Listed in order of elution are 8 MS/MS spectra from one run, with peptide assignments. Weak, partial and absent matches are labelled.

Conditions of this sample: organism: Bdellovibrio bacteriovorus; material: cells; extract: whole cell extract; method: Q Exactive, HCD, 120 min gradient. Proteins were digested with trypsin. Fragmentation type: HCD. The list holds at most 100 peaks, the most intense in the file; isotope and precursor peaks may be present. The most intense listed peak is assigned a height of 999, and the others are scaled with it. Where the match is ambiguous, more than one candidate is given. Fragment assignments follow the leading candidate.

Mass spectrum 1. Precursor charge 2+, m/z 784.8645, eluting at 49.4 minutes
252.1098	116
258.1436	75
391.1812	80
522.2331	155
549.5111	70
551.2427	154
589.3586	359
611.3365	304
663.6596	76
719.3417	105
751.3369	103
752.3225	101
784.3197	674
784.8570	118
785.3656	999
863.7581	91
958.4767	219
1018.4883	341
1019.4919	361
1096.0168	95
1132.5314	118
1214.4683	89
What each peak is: y2-H2O (258.1436), y3 (391.1812), y4 (522.2331), b5 (551.2427), b7 (719.3417), y6 (751.3369), y9 (1018.4883), y9 isotope (1019.4919), y10 (1132.5314)
Candidates, best first:
- MPAHNPAVTQMDEK: fairly confident, 90%
Modified residues: none | Molecular formula: C65H105N19O22S2 | Monoisotopic mass: 1567.7123 Da

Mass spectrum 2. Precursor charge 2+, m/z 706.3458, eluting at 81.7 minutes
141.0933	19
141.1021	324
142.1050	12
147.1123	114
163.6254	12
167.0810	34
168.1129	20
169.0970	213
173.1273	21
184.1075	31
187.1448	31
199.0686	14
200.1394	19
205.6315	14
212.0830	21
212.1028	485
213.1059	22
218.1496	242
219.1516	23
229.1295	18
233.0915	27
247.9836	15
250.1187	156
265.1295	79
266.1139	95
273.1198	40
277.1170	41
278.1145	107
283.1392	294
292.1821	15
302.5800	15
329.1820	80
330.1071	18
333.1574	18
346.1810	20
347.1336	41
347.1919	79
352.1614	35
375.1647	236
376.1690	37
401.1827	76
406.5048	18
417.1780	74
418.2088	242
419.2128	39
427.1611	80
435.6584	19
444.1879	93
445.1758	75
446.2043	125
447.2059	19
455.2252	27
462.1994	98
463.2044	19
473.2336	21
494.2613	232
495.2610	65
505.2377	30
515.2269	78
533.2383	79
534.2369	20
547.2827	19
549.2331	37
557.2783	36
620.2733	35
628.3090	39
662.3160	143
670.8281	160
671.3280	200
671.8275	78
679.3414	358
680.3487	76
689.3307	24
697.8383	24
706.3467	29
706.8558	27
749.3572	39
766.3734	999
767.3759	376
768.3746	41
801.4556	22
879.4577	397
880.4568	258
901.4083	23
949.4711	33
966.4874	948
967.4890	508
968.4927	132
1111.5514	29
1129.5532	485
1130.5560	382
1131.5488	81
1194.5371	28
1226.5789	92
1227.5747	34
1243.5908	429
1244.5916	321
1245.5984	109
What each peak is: a2 (141.1021), a2 isotope (142.1050), y1 (147.1123), b2 (169.0970), int. PN-CO (184.1075), y2-H2O (200.1394), int. PN (212.1028), int. PN isotope (213.1059), y2 (218.1496), y2 isotope (219.1516), int. NY-CO (250.1187), b3-H2O (265.1295), b3-NH3 (266.1139), int. SGQ (273.1198), int. FE (277.1170), int. NY (278.1145), b3 (283.1392), y3-H2O (329.1820), int. GQF (333.1574), y3 (347.1919), int. PNY (375.1647), int. PNY isotope (376.1690), a4 (418.2088), a4 isotope (419.2128), b4 (446.2043), b4 isotope (447.2059), int. PNYS (462.1994), int. PNYS isotope (463.2044), y4 (494.2613), y4 isotope (495.2610), a5 (505.2377), b5-H2O (515.2269), b5 (533.2383), b5 isotope (534.2369), b6-H2O (628.3090), y6-NH3 (662.3160), y12 2+ (670.8281), y12 2+ isotope (671.3280), y12 2+ 2nd isotope (671.8275), y6 (679.3414), y6 isotope (680.3487), prec-NH3 2+ (697.8383), prec 2+ (706.3467), y7 (766.3734), y7 isotope (767.3759), y7 2nd isotope (768.3746), y8 (879.4577), y8 isotope (880.4568), b9-NH3 (901.4083), y9-NH3 (949.4711), y9 (966.4874), y9 isotope (967.4890), y9 2nd isotope (968.4927), y10-H2O (1111.5514), y10 (1129.5532), y10 isotope (1130.5560), b11 (1194.5371), y11-NH3 (1226.5789), y11-NH3 isotope (1227.5747), y11 (1243.5908), y11 isotope (1244.5916), y11 2nd isotope (1245.5984)
Candidates, best first:
- APNYSISGQFEAK: confident, 99%
Modified residues: none | Molecular formula: C63H94N16O21 | Monoisotopic mass: 1410.6779 Da

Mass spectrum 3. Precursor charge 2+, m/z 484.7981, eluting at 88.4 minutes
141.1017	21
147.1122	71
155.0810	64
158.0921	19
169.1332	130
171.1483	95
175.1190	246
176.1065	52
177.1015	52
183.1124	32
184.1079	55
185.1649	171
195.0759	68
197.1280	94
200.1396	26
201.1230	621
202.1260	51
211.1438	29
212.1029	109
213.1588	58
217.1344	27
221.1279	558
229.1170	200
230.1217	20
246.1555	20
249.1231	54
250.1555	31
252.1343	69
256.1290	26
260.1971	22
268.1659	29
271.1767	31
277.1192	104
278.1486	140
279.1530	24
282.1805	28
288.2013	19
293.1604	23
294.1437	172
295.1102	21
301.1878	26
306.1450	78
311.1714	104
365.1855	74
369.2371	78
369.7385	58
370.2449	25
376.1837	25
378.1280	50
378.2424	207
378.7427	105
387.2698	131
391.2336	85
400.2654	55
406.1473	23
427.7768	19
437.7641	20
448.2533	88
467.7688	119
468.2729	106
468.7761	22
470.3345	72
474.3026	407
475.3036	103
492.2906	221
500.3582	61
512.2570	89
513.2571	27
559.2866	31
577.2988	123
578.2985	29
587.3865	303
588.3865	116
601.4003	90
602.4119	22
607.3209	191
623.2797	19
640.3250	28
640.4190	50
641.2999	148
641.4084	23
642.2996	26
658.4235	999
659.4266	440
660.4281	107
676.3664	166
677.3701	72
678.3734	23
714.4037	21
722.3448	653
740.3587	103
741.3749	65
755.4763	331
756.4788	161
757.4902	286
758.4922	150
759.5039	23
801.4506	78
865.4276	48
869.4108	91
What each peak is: y1-NH3 (158.0921), y1 (175.1190), a2 (184.1079), b2-NH3 (195.0759), b2 (212.1029), int. PVA (268.1659), y2-NH3 (271.1767), y2 (288.2013), b3-H2O (293.1604), b3-NH3 (294.1437), b3 (311.1714), b4-NH3 (365.1855), y3 (387.2698), y8 2+ (427.7768), y4 (474.3026), y4 isotope (475.3036), y5 (587.3865), y5 isotope (588.3865), y6-H2O (640.4190), y6 (658.4235), y6 isotope (659.4266), y6 2nd isotope (660.4281), y7 (757.4902), y7 isotope (758.4922)
Candidates, best first:
- NPVALSVLR: confident, 99%
Modified residues: none | Molecular formula: C43H77N13O12 | Monoisotopic mass: 967.5815 Da

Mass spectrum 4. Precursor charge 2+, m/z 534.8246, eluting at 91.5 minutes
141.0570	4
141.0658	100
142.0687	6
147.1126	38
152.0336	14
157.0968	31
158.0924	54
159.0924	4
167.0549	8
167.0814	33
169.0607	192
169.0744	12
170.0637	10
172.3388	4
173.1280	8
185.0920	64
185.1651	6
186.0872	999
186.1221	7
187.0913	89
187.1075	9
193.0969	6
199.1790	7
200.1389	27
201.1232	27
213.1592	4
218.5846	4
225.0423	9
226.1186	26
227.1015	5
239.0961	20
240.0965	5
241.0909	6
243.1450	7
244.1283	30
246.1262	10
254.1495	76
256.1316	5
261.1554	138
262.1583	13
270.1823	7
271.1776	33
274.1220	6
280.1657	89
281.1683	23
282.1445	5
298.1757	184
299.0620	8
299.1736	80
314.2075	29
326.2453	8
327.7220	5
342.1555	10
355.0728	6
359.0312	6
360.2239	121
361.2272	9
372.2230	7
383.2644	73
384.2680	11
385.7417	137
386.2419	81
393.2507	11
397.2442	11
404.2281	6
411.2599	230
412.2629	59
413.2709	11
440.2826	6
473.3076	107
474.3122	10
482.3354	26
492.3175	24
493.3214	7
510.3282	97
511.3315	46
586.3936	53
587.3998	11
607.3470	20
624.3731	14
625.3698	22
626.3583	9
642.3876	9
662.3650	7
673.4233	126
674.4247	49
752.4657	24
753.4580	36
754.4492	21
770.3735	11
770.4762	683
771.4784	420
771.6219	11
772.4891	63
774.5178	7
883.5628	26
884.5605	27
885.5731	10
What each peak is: y1 (147.1126), int. PS-CO (157.0968), a2 (158.0924), int. PS-H2O (167.0814), b2-NH3 (169.0607), b2-NH3 isotope (170.0637), int. SI-CO (173.1280), int. PS (185.0920), int. LV-CO (185.1651), b2 (186.0872), b2 isotope (187.0913), int. SI (201.1232), int. LV (213.1592), y2-H2O (243.1450), y2-NH3 (244.1283), y2 (261.1554), y2 isotope (262.1583), a3 (271.1776), int. IPS-H2O (280.1657), int. IPS-H2O isotope (281.1683), b3-NH3 (282.1445), int. IPS (298.1757), b3 (299.1736), int. SIL (314.2075), int. ILV (326.2453), y3 (360.2239), y3 isotope (361.2272), y7 2+ (385.7417), y7 2+ isotope (386.2419), int. IPSI (411.2599), int. IPSI isotope (412.2629), y4 (473.3076), y4 isotope (474.3122), int. PSILV (510.3282), int. PSILV isotope (511.3315), y5 (586.3936), y5 isotope (587.3998), int. PSILVN (624.3731), y6 (673.4233), y6 isotope (674.4247), y7-H2O (752.4657), y7 (770.4762), y7 isotope (771.4784), y8 (883.5628), y8 isotope (884.5605)
Candidates, best first:
- ANIPSILVNK: leaning, 70%
- ANIPSIIVNK: doubtful, 25%
I/L variants: identical fragment masses.

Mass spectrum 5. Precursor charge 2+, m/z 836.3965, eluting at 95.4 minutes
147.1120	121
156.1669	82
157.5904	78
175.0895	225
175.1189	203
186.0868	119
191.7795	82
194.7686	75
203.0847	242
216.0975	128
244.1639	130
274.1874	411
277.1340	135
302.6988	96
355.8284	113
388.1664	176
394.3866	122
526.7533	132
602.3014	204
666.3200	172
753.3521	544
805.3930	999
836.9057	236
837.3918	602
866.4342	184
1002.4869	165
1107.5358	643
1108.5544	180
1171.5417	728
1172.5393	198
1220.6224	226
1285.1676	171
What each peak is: a2 (175.0895), y1 (175.1189), int. GQ (186.0868), b2 (203.0847), y2 (274.1874), b4 (388.1664), y5 (666.3200), y6 (753.3521), y7 (866.4342), y10-CH4SO (1107.5358), y10 (1171.5417), y10 isotope (1172.5393), y11-CH4SO (1220.6224)
Candidates, best first:
- AMGQISAM[+15.9949]LSYNDVR: confident, 99%
Modified residues: oxidation on M8 | Molecular formula: C69H114N20O24S2 | Monoisotopic mass: 1670.7756 Da

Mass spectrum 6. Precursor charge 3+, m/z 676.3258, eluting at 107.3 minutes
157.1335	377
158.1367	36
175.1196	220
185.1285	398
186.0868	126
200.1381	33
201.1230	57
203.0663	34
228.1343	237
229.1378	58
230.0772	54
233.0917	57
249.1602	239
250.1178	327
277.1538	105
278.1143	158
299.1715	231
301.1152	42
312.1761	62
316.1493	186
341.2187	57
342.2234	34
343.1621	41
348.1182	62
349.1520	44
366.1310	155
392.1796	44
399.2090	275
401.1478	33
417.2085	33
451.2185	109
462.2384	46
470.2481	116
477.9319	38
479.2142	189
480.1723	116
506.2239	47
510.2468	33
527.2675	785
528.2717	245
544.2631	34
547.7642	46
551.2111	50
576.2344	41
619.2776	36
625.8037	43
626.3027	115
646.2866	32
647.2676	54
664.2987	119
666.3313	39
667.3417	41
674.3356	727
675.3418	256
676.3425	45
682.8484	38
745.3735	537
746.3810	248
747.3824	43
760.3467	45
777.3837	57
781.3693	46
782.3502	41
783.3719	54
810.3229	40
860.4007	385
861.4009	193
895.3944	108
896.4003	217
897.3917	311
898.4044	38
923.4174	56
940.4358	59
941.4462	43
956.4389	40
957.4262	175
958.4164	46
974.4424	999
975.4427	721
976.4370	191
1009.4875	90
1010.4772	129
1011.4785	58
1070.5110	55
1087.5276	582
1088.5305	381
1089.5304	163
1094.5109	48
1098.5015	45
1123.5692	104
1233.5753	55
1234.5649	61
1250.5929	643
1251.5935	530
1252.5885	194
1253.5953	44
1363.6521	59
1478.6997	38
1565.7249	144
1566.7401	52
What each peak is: a2 (157.1335), a2 isotope (158.1367), y1 (175.1196), b2 (185.1285), int. AN (186.0868), int. IN-CO (200.1381), int. SD (203.0663), int. IN (228.1343), int. IN isotope (229.1378), int. ND (230.0772), int. IY-CO (249.1602), int. NY-CO (250.1178), int. IY (277.1538), int. NY (278.1143), b3 (299.1715), int. NDA (301.1152), y2 (312.1761), int. SDI (316.1493), int. IND (343.1621), int. YSD-H2O (348.1182), int. ANY (349.1520), int. YSD (366.1310), int. DIY (392.1796), y3 (399.2090), b4 (462.2384), y4 (470.2481), y9-NH3 2+ (479.2142), int. NYSD (480.1723), int. YIND (506.2239), y5-NH3 (510.2468), y5 (527.2675), y5 isotope (528.2717), y10 2+ (544.2631), y11 2+ (625.8037), b6-H2O (646.2866), b6-NH3 (647.2676), b6 (664.2987), y6 (674.3356), y6 isotope (675.3418), y6 2nd isotope (676.3425), y7 (745.3735), y7 isotope (746.3810), y7 2nd isotope (747.3824), b7-NH3 (760.3467), b7 (777.3837), y14 2+ (783.3719), y8 (860.4007), y8 isotope (861.4009), b8-NH3 (923.4174), b8 (940.4358), b8 isotope (941.4462), y9-H2O (956.4389), y9 (974.4424), y9 isotope (975.4427), y10-NH3 (1070.5110), y10 (1087.5276), y10 isotope (1088.5305), y10 2nd isotope (1089.5304), y11-NH3 (1233.5753), y11 (1250.5929), y11 isotope (1251.5935), y11 2nd isotope (1252.5885), y11 3rd isotope (1253.5953), y13 (1478.6997), y14 (1565.7249), y14 isotope (1566.7401)
Candidates, best first:
- IANYSDIYINDAFGASHR: confident, 99%
Modified residues: none | Molecular formula: C90H131N25O29 | Monoisotopic mass: 2025.9545 Da

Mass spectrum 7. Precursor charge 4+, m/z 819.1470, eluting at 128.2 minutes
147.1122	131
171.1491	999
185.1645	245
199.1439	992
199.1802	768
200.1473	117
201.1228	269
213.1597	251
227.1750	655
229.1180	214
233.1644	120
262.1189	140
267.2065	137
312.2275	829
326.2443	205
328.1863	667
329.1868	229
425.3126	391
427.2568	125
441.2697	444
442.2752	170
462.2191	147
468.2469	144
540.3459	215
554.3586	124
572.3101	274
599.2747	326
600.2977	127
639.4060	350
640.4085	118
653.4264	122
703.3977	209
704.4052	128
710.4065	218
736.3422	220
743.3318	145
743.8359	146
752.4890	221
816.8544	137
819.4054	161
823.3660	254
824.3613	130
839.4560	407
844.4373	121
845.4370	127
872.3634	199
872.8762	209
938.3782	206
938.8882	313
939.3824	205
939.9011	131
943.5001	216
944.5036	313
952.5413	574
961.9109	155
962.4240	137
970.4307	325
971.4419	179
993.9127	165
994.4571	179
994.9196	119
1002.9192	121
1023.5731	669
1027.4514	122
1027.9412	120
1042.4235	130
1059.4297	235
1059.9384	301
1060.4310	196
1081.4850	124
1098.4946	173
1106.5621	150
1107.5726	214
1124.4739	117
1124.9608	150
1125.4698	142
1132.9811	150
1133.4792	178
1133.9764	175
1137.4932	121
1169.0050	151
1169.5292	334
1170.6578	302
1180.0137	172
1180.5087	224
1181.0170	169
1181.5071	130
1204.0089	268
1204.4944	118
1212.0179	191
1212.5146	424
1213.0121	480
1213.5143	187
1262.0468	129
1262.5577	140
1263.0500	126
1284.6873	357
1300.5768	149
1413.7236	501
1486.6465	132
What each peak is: y1 (147.1122), a2 (171.1491), b2 (199.1439), b2 isotope (200.1473), y2-NH3 (201.1228), b3 (312.2275), int. VIL (326.2443), int. LVD (328.1863), int. LVD isotope (329.1868), b4 (425.3126), int. VDIV (427.2568), int. ILVD (441.2697), int. ILVD isotope (442.2752), y4 (462.2191), y5 (599.2747), b6 (639.4060), b6 isotope (640.4085), y6 (736.3422), y13 2+ (743.3318), y13 2+ isotope (743.8359), b7 (752.4890), y14 2+ (816.8544), y7 (823.3660), y15-NH3 2+ (872.3634), y16 2+ (938.3782), y16 2+ isotope (938.8882), y16 2+ 2nd isotope (939.3824), y8 (970.4307), y8 isotope (971.4419), y17-NH3 2+ (993.9127), y18 2+ (1059.4297), y18 2+ isotope (1059.9384), y18 2+ 2nd isotope (1060.4310), y9-NH3 (1081.4850), y9 (1098.4946), y19-NH3 2+ (1124.4739), y19 2+ (1132.9811), y19 2+ isotope (1133.4792), y19 2+ 2nd isotope (1133.9764), y10 (1169.5292), y21-CH4SO 2+ (1180.0137), y21-CH4SO 2+ isotope (1180.5087), y21-CH4SO 2+ 2nd isotope (1181.0170), y21 2+ (1212.0179), y21 2+ isotope (1212.5146), y21 2+ 2nd isotope (1213.0121), y21 2+ 3rd isotope (1213.5143), y11 (1300.5768)
Candidates, best first:
- VVILVDIVSAFNQDQM[+15.9949]GQMAQFSHHDEAK: confident, 99%
Modified residues: oxidation on M16 | Molecular formula: C142H221N39O46S2 | Monoisotopic mass: 3272.5594 Da

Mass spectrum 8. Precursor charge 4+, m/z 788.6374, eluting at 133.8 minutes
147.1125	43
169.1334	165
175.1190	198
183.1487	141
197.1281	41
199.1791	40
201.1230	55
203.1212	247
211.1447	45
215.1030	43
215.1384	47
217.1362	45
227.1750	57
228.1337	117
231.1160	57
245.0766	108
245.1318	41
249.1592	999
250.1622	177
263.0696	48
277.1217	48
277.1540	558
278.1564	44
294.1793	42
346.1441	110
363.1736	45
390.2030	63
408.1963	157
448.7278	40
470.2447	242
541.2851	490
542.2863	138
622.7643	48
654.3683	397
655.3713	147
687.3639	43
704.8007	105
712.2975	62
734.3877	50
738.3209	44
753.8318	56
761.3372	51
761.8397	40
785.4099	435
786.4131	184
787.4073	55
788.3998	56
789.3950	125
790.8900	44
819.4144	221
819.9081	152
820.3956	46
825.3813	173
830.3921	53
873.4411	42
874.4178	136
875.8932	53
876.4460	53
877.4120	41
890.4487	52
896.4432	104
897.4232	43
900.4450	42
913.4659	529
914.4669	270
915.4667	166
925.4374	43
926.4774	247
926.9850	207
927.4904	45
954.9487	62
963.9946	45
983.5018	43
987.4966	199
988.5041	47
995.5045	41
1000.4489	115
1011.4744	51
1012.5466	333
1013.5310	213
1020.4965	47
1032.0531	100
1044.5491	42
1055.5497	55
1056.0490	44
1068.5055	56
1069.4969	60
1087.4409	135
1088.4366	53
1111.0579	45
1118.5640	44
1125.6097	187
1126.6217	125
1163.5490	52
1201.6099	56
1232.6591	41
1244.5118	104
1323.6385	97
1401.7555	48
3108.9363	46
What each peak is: y1 (175.1190), int. LL-CO (199.1791), int. MV-CO (203.1212), int. VD (215.1030), int. IM-CO (217.1362), int. LL (227.1750), int. VQ (228.1337), int. MV (231.1160), int. DE (245.0766), int. IM (245.1318), a2 (249.1592), a2 isotope (250.1622), b2 (277.1540), b2 isotope (278.1564), int. MVD (346.1441), b3 (408.1963), y8-NH3 2+ (448.7278), y4 (470.2447), y5 (541.2851), y5 isotope (542.2863), y6 (654.3683), y6 isotope (655.3713), y7 (785.4099), y7 isotope (786.4131), b14 2+ (875.8932), y8-NH3 (896.4432), y8 (913.4659), y8 isotope (914.4669), y8 2nd isotope (915.4667), y9-NH3 (995.5045), y9 (1012.5466), y18 2+ (1055.5497), y18 2+ isotope (1056.0490), y19-NH3 2+ (1111.0579), y10 (1125.6097), y10 isotope (1126.6217), y12 (1401.7555)
Candidates, best first:
- YIMVDEYQDTNHIQYLLVQMLASAHR: confident, 99%
Modified residues: none | Molecular formula: C140H215N37O42S2 | Monoisotopic mass: 3150.5267 Da